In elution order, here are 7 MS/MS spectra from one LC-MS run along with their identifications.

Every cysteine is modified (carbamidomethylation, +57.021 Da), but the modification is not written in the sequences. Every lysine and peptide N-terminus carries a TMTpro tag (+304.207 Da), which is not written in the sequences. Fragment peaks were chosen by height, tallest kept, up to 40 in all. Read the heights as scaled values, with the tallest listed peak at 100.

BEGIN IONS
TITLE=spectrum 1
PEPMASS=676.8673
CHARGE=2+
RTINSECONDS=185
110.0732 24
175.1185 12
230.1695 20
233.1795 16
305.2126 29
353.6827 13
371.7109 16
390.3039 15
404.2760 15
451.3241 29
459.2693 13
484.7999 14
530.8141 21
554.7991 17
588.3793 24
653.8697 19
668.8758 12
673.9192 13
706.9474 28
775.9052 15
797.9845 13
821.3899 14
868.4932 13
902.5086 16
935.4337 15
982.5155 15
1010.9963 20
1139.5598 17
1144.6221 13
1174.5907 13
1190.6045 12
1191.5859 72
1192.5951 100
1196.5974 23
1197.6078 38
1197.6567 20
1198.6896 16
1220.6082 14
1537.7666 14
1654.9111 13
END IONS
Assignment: INLANCTSR, 90%
Monoisotopic mass: 1351.7203 Da
Precursor mass error: -0.2 ppm
Intensity explained: 10%
Cleavages seen: 3 of 8
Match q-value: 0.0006
Species: Homo sapiens
Assigned peaks: 175.12 y1 +R | 821.39 y7 | 935.43 y8 +N | 390.30 a1 | 305.21 cleaved tag

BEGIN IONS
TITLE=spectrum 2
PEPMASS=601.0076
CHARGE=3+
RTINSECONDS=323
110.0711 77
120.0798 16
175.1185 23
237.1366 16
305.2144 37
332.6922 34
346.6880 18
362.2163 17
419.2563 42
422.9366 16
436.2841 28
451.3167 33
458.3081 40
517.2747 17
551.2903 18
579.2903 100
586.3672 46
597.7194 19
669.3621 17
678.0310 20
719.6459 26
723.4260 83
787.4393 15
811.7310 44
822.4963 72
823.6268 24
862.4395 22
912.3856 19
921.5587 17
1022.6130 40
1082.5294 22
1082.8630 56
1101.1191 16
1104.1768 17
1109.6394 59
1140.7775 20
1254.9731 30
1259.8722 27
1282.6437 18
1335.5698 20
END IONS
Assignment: NCISTVVHQGLIR, 99%
Monoisotopic mass: 1800.0001 Da
Precursor mass error: +0.5 ppm
Intensity explained: 55%
Cleavages seen: 10 of 12
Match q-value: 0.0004
Species: Homo sapiens
Assigned peaks: 175.12 y1 +R | 458.31 y4 +GLI | 586.37 y5 +Q | 723.43 y6 +H | 362.22 y6²⁺ | 822.50 y7 +V | 921.56 y8 +V | 1022.61 y9 +T | 1109.64 y10 +S | 419.26 b1 +N | 579.29 b2 +C | 862.44 b5-H2O | 551.29 a2 | 237.14 int(VH) | 110.07 H immonium | 305.21 cleaved tag

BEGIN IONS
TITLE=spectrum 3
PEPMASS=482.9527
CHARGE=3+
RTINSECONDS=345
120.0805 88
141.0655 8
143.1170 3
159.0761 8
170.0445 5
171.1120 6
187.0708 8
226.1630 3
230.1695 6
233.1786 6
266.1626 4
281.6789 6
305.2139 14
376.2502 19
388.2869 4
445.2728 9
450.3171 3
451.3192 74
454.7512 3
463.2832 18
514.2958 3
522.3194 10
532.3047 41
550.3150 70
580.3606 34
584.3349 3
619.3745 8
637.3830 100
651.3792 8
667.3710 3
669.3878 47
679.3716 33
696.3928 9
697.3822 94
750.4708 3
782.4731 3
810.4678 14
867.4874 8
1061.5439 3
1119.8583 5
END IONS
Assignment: ASSFLGEK, 99%
Monoisotopic mass: 1445.8375 Da
Precursor mass error: -0.9 ppm
Intensity explained: 91%
Cleavages seen: 7 of 7
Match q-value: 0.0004
Species: Homo sapiens
Assigned peaks: 451.32 y1 +K | 226.16 y1²⁺ | 580.36 y2 +E | 637.38 y3 +G | 750.47 y4 +L | 376.25 b1 +A | 463.28 b2 +S | 550.32 b3 +S | 697.38 b4 +F | 810.47 b5 +L | 867.49 b6 +G | 281.68 y2-H2O²⁺ | 619.37 y3-H2O | 445.27 b2-H2O | 532.30 b3-H2O | 679.37 b4-H2O | 522.32 a3 | 669.39 a4 | 782.47 a5 | 143.12 int(LG-CO) | 159.08 int(GE-CO) | 171.11 int(LG) | 187.07 int(GE) | 120.08 F immonium | 305.21 cleaved tag

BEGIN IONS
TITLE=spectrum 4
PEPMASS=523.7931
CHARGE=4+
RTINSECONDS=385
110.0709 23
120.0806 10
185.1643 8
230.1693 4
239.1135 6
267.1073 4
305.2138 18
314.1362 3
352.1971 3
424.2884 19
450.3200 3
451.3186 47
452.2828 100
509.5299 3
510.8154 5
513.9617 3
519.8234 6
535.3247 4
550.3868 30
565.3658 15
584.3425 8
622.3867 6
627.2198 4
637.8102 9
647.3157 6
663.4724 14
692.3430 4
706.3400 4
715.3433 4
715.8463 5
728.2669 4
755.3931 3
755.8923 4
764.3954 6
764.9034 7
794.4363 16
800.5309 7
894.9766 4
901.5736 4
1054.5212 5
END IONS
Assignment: FLGGDMEHTHLVK, 99%
Monoisotopic mass: 2091.1432 Da
Precursor mass error: +0.0 ppm
Intensity explained: 89%
Cleavages seen: 11 of 12
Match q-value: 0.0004
Species: Homo sapiens
Assigned peaks: 451.32 y1 +K | 550.39 y2 +V | 663.47 y3 +L | 800.53 y4 +H | 901.57 y5 +T | 519.82 y6²⁺ +H | 584.34 y7²⁺ +E | 764.40 y11²⁺ | 452.28 b1 +F | 565.37 b2 +L | 622.39 b3 +G | 794.44 b5 +GD | 1054.52 b7 +ME | 715.34 b10²⁺ +HTH | 510.82 y6-H2O²⁺ | 755.39 y11-H2O²⁺ | 755.89 y11-NH3²⁺ | 637.81 b9-H2O²⁺ | 706.34 b10-H2O²⁺ | 424.29 a1 | 239.11 int(HT) | 267.11 int(EH) | 352.20 int(THL) | 110.07 H immonium | 120.08 F immonium | 305.21 cleaved tag | 715.85 b10²⁺ isotope | 764.90 y11²⁺ isotope

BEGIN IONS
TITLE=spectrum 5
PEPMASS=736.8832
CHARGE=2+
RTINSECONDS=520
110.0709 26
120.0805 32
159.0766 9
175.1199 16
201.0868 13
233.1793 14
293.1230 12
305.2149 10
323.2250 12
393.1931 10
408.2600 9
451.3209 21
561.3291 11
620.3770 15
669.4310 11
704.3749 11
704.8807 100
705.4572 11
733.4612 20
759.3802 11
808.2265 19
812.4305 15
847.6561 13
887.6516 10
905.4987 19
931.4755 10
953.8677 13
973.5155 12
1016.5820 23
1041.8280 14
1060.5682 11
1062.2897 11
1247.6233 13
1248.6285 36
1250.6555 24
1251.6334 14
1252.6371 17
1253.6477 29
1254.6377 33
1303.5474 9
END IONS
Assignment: MALLM[Oxidation]AEMSR, 85%
Monoisotopic mass: 1471.7522 Da
Precursor mass error: -0.2 ppm
Intensity explained: 30%
Cleavages seen: 4 of 9
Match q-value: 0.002
Species: Homo sapiens
Assigned peaks: 175.12 y1 +R | 393.19 y3 +MS | 620.38 b3 +MAL | 733.46 b4 +L | 973.52 y9-CH4SO | 1016.58 b7-CH4SO | 408.26 a1 | 704.88 p-CH4SO²⁺ | 305.21 cleaved tag

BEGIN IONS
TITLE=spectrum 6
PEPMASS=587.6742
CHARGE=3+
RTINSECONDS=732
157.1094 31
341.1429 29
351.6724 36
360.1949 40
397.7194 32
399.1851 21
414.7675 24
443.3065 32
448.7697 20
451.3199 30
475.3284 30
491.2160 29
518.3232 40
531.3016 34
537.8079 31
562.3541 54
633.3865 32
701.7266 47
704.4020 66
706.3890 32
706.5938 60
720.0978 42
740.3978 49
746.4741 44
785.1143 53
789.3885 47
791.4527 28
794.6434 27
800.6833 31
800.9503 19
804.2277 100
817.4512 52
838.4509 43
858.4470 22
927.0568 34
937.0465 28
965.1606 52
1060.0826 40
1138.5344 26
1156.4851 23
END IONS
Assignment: GISALLLSPDVTDR, 90%
Monoisotopic mass: 1760.0005 Da
Precursor mass error: +0.2 ppm
Intensity explained: 18%
Cleavages seen: 6 of 13
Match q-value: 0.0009
Species: Homo sapiens
Assigned peaks: 351.67 y6²⁺ | 789.39 y7 +S | 475.33 b2 +GI | 562.35 b3 +S | 633.39 b4 +A | 746.47 b5 +L | 157.11 y1-H2O

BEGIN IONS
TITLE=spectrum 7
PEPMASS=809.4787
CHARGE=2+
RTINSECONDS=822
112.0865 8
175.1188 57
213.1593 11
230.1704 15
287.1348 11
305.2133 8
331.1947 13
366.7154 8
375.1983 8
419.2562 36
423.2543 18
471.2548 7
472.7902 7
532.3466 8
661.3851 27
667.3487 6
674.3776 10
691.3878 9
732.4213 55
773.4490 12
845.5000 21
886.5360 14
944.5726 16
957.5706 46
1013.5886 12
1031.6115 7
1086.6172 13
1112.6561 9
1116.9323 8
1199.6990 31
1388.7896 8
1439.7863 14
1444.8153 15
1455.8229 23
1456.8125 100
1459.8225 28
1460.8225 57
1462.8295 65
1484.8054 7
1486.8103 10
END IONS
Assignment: NLEAIVSVIAER, 99%
Monoisotopic mass: 1616.9422 Da
Precursor mass error: +0.4 ppm
Intensity explained: 51%
Cleavages seen: 9 of 11
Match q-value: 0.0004
Species: Homo sapiens
Assigned peaks: 175.12 y1 +R | 375.20 y3 +AE | 674.38 y6 +SVI | 773.45 y7 +V | 886.54 y8 +I | 957.57 y9 +A | 1086.62 y10 +E | 1199.70 y11 +L | 419.26 b1 +N | 532.35 b2 +L | 661.39 b3 +E | 732.42 b4 +A | 845.50 b5 +I | 944.57 b6 +V | 1031.61 b7 +S | 287.13 y2-NH3 | 471.25 y4-NH3 | 1013.59 b7-H2O | 1112.66 b8-H2O | 213.16 int(IV) | 112.09 R-NH3 immonium | 305.21 cleaved tag

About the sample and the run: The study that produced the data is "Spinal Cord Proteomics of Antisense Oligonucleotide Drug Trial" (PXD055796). Sample origin: Homo sapiens. Experimental condition: run type: fraction series; material: spinal cord tissue; extract: high-pH reversed-phase peptide fraction; fraction: 05. Digestion of the proteins employed trypsin. Spectra were recorded on Orbitrap Astral using HCD fragmentation.